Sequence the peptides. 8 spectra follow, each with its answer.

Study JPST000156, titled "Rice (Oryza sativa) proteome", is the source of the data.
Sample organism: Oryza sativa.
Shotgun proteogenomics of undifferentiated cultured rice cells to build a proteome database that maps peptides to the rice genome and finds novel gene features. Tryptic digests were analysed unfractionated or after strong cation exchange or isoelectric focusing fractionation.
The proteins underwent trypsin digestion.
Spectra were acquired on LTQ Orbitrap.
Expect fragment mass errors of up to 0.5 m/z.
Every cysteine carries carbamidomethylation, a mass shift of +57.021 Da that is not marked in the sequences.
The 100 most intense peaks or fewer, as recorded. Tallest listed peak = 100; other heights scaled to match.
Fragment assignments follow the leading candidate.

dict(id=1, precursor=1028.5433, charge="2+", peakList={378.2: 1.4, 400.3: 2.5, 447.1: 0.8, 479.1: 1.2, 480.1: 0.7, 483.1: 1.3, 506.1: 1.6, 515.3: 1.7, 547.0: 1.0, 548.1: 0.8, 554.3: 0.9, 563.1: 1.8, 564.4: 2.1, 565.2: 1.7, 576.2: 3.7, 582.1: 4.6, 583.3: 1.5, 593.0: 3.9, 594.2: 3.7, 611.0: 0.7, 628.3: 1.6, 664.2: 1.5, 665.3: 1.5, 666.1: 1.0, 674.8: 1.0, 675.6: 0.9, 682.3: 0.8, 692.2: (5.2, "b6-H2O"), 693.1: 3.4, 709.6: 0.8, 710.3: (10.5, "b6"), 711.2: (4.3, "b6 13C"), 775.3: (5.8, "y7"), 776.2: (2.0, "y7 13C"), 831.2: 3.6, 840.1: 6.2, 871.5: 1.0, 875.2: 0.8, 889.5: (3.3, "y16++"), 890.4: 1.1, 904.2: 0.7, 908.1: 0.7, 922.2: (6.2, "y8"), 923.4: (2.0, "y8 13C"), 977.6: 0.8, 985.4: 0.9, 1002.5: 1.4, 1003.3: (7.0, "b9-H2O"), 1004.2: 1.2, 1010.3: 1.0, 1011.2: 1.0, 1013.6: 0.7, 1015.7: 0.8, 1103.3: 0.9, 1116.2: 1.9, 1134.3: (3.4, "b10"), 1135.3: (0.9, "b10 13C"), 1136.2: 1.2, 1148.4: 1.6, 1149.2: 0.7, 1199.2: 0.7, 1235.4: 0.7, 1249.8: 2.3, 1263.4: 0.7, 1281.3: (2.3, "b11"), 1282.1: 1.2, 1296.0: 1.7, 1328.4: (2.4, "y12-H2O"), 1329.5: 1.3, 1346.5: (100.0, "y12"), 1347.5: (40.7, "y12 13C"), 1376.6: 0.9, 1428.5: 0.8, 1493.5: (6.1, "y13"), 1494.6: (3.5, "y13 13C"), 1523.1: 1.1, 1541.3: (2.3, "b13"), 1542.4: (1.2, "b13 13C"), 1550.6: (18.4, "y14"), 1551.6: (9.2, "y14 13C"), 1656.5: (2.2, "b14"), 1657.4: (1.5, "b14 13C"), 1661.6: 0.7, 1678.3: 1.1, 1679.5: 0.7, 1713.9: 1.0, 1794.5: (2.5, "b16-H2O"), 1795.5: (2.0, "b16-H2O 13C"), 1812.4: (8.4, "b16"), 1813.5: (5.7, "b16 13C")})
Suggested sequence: YDVQGFPTILFFIDGVPK (very high, 99%)
Modified residues: none
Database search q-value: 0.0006
Protein's organism: Oryza sativa
Precursor neutral mass: 2055.072 Da

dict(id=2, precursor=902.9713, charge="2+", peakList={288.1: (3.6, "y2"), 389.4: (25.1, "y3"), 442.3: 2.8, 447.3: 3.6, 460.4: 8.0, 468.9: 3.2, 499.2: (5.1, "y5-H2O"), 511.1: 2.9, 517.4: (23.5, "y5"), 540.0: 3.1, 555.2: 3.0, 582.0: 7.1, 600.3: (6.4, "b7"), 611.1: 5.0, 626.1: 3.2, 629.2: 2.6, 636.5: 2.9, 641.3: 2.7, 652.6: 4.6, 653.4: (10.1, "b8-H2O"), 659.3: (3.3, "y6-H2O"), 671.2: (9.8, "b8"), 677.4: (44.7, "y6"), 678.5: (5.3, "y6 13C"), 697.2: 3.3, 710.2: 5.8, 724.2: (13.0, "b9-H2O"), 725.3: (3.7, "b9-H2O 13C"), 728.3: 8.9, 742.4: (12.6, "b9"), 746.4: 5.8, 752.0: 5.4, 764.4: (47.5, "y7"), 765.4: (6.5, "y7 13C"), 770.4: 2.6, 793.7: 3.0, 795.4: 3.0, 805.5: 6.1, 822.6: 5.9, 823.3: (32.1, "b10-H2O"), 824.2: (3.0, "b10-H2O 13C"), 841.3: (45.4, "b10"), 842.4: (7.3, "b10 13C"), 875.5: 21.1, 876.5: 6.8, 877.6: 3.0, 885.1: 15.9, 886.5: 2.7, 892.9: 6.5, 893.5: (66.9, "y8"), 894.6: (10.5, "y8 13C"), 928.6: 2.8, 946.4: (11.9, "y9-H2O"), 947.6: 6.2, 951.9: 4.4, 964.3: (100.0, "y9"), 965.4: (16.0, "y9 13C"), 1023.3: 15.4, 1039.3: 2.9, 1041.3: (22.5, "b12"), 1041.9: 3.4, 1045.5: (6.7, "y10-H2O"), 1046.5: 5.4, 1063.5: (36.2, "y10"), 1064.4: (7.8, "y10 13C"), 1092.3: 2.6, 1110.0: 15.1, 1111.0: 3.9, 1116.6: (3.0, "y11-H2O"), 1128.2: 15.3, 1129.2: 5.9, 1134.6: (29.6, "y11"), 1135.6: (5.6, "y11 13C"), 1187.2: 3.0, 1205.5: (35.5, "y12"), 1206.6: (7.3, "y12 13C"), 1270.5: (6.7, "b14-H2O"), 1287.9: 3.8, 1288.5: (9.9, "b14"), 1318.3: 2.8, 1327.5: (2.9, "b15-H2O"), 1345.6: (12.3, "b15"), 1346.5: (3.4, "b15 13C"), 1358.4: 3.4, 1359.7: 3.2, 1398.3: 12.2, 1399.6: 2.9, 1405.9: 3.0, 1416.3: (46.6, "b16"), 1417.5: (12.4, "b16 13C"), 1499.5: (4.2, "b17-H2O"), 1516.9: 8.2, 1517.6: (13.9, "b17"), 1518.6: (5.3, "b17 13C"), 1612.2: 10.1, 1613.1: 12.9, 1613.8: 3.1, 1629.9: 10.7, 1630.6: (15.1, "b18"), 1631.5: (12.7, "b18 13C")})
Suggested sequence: LSGAASLAAVAESCGATLR (very high, 99%)
Modified residues: only the fixed ones
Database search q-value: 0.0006
Protein's organism: Oryza sativa
Precursor neutral mass: 1803.928 Da

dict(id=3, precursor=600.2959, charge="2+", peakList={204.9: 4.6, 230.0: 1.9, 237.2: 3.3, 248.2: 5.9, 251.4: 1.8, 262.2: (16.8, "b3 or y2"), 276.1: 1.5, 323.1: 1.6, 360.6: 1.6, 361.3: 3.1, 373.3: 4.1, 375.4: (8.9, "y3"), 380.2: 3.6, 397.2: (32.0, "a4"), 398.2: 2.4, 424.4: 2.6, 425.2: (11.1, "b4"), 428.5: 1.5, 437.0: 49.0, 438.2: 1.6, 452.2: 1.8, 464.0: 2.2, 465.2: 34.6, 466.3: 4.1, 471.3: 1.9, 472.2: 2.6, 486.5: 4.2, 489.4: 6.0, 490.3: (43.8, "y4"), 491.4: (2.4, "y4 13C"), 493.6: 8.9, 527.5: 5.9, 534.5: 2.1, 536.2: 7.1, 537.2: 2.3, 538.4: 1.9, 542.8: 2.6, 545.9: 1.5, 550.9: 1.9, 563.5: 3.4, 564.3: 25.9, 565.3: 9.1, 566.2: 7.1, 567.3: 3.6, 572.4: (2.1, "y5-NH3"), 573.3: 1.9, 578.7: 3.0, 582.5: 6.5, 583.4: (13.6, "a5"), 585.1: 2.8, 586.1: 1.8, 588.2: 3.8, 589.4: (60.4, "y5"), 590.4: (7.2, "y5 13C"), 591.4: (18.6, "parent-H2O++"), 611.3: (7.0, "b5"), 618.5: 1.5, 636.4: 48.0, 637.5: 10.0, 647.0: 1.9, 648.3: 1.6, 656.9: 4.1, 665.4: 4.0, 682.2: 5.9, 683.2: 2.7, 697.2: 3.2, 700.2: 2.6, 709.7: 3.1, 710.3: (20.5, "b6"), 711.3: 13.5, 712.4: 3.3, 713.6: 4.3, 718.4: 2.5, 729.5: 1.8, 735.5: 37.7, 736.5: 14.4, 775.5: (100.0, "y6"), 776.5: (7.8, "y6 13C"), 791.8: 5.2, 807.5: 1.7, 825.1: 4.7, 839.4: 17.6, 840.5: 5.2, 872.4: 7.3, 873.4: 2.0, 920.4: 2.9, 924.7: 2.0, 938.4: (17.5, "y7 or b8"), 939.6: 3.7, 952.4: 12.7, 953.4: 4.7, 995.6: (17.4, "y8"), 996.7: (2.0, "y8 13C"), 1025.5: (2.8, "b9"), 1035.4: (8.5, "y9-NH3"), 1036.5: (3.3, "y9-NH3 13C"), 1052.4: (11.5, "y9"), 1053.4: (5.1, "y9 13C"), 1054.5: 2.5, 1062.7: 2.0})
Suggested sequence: FGGYWVDLSR (very high, 99%)
Modified residues: none
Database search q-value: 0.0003
Protein's organism: Oryza sativa
Precursor neutral mass: 1198.577 Da

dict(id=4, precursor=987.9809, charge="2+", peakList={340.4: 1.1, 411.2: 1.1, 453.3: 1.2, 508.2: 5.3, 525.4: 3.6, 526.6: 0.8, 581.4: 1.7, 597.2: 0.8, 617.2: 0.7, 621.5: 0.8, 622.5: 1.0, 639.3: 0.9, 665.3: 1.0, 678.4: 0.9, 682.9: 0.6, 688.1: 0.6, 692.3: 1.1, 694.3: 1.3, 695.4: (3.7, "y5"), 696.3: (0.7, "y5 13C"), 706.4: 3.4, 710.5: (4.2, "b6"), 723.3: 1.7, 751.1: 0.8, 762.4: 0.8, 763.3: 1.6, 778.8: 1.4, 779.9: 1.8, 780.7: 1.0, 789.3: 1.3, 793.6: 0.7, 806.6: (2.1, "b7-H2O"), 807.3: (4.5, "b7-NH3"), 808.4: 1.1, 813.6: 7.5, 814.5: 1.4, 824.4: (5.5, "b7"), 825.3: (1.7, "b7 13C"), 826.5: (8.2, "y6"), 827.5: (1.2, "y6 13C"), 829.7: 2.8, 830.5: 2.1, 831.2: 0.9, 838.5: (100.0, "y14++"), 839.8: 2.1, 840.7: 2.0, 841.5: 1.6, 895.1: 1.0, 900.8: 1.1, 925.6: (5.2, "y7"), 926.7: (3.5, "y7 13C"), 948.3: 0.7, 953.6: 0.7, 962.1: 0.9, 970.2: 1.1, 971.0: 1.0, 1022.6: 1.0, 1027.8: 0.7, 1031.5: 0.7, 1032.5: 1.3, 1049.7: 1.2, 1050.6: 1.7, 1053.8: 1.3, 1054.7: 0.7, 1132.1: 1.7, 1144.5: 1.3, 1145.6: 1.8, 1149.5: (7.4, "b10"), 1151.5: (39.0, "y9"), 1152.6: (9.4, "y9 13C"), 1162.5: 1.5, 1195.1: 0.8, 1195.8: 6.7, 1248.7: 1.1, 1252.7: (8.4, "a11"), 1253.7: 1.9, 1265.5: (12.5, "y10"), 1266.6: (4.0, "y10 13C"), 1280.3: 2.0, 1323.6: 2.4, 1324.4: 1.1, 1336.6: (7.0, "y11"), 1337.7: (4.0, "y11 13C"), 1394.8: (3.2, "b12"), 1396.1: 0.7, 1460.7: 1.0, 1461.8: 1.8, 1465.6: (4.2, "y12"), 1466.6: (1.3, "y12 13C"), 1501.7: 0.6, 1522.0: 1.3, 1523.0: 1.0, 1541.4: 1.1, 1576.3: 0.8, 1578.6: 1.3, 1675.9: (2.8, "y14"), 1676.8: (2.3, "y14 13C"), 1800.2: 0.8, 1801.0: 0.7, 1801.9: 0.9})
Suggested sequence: WLPLEANPEVMNQFMR (very high, 99%)
Modified residues: none
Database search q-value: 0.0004
Protein's organism: Oryza sativa
Precursor neutral mass: 1973.947 Da

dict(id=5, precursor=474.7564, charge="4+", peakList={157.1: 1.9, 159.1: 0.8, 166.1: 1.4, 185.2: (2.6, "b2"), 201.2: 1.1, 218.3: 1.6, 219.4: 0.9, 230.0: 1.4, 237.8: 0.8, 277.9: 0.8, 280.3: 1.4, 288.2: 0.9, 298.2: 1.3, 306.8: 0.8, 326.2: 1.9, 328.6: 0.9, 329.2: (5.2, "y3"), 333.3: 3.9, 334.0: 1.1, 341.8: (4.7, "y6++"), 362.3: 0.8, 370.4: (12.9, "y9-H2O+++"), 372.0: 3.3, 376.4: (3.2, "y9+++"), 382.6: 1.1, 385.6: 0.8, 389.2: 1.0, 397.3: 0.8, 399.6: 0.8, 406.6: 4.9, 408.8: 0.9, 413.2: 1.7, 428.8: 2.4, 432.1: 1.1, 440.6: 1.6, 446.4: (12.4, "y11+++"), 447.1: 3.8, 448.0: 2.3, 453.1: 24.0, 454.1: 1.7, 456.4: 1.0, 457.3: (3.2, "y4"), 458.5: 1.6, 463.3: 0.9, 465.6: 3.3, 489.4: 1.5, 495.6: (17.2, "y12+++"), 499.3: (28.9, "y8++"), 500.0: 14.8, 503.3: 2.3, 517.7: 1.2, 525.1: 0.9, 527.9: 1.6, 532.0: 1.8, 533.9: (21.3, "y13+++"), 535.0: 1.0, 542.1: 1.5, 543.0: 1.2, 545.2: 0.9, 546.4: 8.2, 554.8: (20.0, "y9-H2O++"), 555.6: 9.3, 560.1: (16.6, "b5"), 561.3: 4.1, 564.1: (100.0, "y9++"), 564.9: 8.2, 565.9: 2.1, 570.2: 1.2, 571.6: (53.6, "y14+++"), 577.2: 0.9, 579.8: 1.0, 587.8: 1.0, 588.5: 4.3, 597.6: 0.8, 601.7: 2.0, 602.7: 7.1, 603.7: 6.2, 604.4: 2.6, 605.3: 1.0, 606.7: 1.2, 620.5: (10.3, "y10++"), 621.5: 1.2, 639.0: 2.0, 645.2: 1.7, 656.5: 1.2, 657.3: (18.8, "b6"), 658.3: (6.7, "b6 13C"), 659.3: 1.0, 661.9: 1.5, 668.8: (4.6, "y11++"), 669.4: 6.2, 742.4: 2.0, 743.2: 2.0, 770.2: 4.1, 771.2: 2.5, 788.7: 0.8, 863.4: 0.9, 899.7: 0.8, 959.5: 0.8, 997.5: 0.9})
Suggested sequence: SPLDFPIEWEKPKPGR (very high, 99%)
Modified residues: none
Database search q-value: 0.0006
Protein's organism: Oryza sativa
Precursor neutral mass: 1894.996 Da

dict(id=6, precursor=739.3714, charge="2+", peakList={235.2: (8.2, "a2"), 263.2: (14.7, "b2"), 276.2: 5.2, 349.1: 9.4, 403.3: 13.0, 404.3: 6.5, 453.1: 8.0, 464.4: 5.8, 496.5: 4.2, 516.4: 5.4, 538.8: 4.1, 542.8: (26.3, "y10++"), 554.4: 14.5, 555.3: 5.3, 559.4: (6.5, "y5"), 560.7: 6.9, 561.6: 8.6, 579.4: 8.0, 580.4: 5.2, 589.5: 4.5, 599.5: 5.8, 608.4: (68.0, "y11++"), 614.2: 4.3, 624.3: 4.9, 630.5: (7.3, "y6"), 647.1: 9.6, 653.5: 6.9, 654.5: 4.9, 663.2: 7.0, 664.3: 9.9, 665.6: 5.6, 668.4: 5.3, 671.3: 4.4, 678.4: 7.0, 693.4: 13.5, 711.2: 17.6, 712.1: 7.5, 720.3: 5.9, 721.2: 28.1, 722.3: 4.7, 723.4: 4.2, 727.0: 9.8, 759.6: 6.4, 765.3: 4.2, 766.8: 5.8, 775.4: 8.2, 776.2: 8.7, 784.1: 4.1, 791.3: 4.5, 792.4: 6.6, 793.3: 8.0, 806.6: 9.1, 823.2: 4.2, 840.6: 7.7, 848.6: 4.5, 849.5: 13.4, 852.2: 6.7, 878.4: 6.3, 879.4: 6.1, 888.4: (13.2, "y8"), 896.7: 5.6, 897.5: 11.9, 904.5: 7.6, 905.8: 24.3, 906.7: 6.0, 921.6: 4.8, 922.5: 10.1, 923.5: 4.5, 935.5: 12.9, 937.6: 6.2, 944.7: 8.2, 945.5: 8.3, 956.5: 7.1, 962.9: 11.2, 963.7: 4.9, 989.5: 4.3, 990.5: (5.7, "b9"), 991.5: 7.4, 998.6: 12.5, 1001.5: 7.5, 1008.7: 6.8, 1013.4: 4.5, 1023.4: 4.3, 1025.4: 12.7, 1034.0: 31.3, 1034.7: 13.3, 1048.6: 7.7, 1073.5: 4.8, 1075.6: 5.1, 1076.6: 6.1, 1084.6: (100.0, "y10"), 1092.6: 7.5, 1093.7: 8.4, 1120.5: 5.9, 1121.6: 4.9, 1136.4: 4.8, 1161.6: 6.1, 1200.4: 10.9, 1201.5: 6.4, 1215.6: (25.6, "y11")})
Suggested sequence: YVMPVEEAAELAR (very high, 99%)
Modified residues: none
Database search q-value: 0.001
Precursor neutral mass: 1476.728 Da

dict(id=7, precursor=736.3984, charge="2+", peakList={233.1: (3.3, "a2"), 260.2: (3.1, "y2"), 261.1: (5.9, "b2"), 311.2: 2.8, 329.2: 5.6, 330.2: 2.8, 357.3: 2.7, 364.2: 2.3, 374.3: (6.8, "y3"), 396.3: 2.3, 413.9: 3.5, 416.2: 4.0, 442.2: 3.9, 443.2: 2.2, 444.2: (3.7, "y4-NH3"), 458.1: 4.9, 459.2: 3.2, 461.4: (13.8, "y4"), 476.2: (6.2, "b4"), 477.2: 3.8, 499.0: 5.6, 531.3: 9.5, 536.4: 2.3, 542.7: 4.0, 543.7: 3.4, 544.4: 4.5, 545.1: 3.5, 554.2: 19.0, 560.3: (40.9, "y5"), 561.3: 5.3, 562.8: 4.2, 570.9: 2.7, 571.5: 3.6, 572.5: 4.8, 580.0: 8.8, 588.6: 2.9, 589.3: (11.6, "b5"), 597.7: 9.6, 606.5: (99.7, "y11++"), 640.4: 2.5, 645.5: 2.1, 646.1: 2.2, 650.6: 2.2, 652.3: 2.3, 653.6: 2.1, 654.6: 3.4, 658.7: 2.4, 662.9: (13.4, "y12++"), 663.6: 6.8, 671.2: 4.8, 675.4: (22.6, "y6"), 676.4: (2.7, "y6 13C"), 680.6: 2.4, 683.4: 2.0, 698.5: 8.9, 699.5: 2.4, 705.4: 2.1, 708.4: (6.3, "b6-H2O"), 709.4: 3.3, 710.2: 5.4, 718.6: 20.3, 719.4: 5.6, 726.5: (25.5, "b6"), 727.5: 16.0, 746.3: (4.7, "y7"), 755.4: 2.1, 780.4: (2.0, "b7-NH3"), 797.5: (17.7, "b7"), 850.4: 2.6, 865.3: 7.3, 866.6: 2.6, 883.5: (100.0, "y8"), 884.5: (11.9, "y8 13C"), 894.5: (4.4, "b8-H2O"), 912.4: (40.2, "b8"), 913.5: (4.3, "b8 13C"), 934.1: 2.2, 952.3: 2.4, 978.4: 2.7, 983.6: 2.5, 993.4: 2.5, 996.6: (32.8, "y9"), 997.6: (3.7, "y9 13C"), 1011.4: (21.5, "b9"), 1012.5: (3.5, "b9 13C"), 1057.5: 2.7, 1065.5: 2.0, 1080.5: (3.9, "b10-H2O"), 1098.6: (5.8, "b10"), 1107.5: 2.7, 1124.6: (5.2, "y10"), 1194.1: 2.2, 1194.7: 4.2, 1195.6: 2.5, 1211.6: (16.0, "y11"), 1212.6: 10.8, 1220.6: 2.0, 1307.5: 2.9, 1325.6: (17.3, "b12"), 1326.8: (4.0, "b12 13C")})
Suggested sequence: FLSQLHADVSNLK (very high, 99%)
Modified residues: none
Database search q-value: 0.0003
Precursor neutral mass: 1470.782 Da

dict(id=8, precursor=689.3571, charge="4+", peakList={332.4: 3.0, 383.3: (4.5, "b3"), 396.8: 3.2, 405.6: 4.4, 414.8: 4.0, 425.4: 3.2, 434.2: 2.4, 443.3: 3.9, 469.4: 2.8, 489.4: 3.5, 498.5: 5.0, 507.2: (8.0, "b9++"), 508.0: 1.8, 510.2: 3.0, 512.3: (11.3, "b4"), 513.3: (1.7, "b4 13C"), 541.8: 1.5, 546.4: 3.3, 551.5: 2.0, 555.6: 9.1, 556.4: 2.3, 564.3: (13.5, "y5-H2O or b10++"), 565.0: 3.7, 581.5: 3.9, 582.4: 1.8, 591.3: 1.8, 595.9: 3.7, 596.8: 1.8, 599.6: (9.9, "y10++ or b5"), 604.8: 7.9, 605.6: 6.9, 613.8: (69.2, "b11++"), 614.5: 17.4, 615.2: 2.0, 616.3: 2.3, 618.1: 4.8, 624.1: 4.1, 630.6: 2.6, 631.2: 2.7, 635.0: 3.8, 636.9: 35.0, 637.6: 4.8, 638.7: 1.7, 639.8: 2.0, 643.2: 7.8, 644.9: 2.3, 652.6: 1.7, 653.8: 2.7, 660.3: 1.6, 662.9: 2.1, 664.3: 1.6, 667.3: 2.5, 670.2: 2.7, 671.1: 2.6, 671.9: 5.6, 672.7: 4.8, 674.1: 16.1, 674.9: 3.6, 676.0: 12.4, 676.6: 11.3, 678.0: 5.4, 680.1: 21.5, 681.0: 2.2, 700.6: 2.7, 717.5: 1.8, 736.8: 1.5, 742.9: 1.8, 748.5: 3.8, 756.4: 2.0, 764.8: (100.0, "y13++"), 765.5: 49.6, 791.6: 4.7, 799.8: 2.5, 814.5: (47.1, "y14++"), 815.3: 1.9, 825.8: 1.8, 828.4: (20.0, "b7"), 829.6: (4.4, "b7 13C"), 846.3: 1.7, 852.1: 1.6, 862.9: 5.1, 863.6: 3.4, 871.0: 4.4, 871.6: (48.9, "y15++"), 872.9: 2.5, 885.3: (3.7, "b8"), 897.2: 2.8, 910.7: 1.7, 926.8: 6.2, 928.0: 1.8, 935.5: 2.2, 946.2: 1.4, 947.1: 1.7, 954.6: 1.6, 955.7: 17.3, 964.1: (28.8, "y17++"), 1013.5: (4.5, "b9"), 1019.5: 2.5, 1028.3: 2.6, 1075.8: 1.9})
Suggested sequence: RIIESTQGQNVYPADQQMLIHQGK (very high, 99%)
Modified residues: none
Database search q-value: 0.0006
Protein's organism: Oryza sativa
Precursor neutral mass: 2753.399 Da